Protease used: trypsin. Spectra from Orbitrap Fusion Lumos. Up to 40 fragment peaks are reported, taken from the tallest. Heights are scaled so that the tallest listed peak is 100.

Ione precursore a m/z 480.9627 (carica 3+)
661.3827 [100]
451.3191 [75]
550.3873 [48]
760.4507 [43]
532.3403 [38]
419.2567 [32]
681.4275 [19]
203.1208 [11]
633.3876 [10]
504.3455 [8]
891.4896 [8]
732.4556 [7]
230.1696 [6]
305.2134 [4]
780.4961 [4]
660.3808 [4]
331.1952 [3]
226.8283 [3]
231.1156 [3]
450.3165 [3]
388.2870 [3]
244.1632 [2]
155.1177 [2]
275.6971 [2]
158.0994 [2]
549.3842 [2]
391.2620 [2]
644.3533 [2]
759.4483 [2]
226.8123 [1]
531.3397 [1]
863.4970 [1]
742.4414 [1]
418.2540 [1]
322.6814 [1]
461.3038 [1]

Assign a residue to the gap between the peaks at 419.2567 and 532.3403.
The interval measures 113.0836 and matches leucine or isoleucine (L/I), residue mass 113.0841.

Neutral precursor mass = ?
Take the m/z, subtract 1.00728, multiply what remains by 3, and you get 1439.866 Da.

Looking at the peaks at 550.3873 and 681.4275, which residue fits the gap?
Peak-to-peak difference 131.0402; matches methionine (M), residue mass 131.0405.

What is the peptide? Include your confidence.
[+304.2071]-NLEVMVK[+304.2071] (confidence 99%)

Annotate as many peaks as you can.
661.3827	b3
451.3191	y1
550.3873	y2
760.4507	b4
532.3403	b2
419.2567	b1
681.4275	y3
203.1208	int(VM-CO)
633.3876	a3
504.3455	a2
891.4896	b5
732.4556	a4
305.2134	cleaved tag
780.4961	y4
231.1156	int(VM)
275.6971	y2^2
391.2620	a1
644.3533	b3-NH3
863.4970	a5
742.4414	b4-H2O

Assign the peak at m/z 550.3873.
The ion y2 gives the peak at m/z 550.3873; it corresponds to the last 2 residues (VK), charge 1+.